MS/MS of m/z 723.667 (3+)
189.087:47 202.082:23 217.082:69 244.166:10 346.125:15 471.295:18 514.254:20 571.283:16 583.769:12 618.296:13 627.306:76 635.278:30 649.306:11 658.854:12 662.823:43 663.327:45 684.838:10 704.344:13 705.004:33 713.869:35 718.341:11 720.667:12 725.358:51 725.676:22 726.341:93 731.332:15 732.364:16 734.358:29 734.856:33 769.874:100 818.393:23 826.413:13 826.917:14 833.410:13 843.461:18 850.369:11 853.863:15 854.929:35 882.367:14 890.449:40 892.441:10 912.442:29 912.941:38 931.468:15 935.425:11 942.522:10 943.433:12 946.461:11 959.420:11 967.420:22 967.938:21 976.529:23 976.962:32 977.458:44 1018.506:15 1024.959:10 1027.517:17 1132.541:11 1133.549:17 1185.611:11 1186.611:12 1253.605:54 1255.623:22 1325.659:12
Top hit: SEEDGLAE[Methyl]APEHGTTATFHR [0.90]
Mods: methylation on E8
Calculated monoisotopic mass: 2167.9770 Da
Explained intensity: 54%
Backbone bonds with an ion: 10 of 19
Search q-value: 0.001
Organism: Homo sapiens
Order taken from the database: S1-E2, P10-E11, G13-R20
What each peak is: 769.874 (y14(2+)); 627.306 (y11(2+)); 217.082 (b2); 1253.605 (y11); 725.358 (y13-18(2+)); 189.087 (a2); 663.327 (y12(2+) iso1); 977.458 (y18(2+) iso1); 662.823 (y12(2+)); 890.449 (y8); 912.941 (y17(2+) iso1); 854.929 (y16(2+)); 734.856 (y13(2+) iso1); 976.962 (y18(2+)); 912.442 (y17(2+)); 734.358 (y13(2+)); 514.254 (y9(2+)); 1027.517 (y9); 346.125 (b3); 826.917 (y15(2+) iso1); 826.413 (y15(2+)); 618.296 (y11-18(2+))

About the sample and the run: Sample: Homo sapiens. Conditions of this sample: health: colorectal cancer. Enzymatic digestion was performed using trypsin. Note that the data were acquired on Q Exactive with HCD fragmentation.